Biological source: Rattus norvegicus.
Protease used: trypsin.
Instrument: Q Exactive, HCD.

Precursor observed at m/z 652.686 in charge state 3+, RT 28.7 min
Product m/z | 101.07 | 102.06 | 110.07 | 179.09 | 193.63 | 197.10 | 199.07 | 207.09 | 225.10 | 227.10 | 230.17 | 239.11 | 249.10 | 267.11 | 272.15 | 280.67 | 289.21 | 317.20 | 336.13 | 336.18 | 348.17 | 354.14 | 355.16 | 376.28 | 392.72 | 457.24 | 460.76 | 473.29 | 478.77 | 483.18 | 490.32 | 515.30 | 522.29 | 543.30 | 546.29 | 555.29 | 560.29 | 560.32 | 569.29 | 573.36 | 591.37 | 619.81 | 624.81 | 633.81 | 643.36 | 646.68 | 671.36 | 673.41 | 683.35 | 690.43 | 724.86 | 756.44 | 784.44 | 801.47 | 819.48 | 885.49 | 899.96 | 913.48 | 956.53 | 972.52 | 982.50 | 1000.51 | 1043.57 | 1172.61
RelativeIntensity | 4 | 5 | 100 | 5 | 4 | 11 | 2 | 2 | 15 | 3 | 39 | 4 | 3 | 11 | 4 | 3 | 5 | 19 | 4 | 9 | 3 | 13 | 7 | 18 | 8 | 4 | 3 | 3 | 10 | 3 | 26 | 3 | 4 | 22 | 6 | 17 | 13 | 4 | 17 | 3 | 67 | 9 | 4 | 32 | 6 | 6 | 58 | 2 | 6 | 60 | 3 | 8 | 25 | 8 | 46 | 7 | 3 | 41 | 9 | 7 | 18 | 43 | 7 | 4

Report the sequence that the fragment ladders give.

The precursor m/z of 652.686 at charge 3+ translates to a neutral mass of 1955.036 Da.

y ladder (C-terminus first), start = water + proton (19.018):
y1 376.28: +357.26 = K(+229.16)
y2 490.32: +114.04 = N
y3 591.37: +101.05 = T
y4 690.43: +99.06 = V
y5 819.48: +129.05 = E
y6 956.53: +137.05 = H
y7 1043.57: +87.04 = S
y8 1172.61: +129.04 = E
Final y -> MH+: 783.43 = a gap (residues unknown)

Series: b; read from: N-terminus; start: a proton (1.007):
b1 317.20: +316.19 = S with the terminal +229.16
b3 543.30: +226.10 = a gap that fits E + P (order open)
b4 671.36: +128.06 = Q
b5 784.44: +113.08 = L/I
b6 913.48: +129.04 = E
b7 1000.51: +87.03 = S

From these steps alone: (+229.16)-S<gap 226.10>QLESHEVTNK(+229.16). Read L as L or I.

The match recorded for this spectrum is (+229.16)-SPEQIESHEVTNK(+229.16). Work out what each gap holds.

- PE: calculated 226.095, observed 226.10
Its calculated mass is 1955.037 Da, and the precursor gives 1955.036.

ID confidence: 0.99
Fragment annotation: [(101.07, "Imm-Q"), (102.06, "Imm-E"), (110.07, "Imm-H"), (197.10, "SH-CO internal"), (207.09, "SH-H2O internal"), (225.10, "SH internal"), (227.10, "PE internal"), (230.17, "intact tag"), (239.11, "HE-CO internal"), (249.10, "HE-H2O internal"), (267.11, "HE internal"), (289.21, "a1"), (317.20, "b1"), (336.13, "ESH-H2O internal"), (354.14, "ESH internal"), (355.16, "PEQ internal"), (376.28, "y1"), (473.29, "y2-NH3"), (478.77, "y6^2"), (483.18, "ESHE internal"), (490.32, "y2"), (515.30, "a3"), (522.29, "y7^2"), (543.30, "b3"), (560.29, "b8-H2O^2"), (569.29, "b8^2"), (573.36, "y3-H2O"), (591.37, "y3"), (624.81, "b9-H2O^2"), (633.81, "b9^2"), (643.36, "a4"), (646.68, "precursor-H2O^3"), (671.36, "b4"), (673.41, "y4-NH3"), (683.35, "b10^2"), (690.43, "y4"), (724.86, "b11-H2O^2"), (756.44, "a5"), (784.44, "b5"), (801.47, "y5-H2O"), (819.48, "y5"), (885.49, "a6"), (913.48, "b6"), (956.53, "y6"), (972.52, "a7"), (982.50, "b7-H2O"), (1000.51, "b7"), (1043.57, "y7"), (1172.61, "y8")]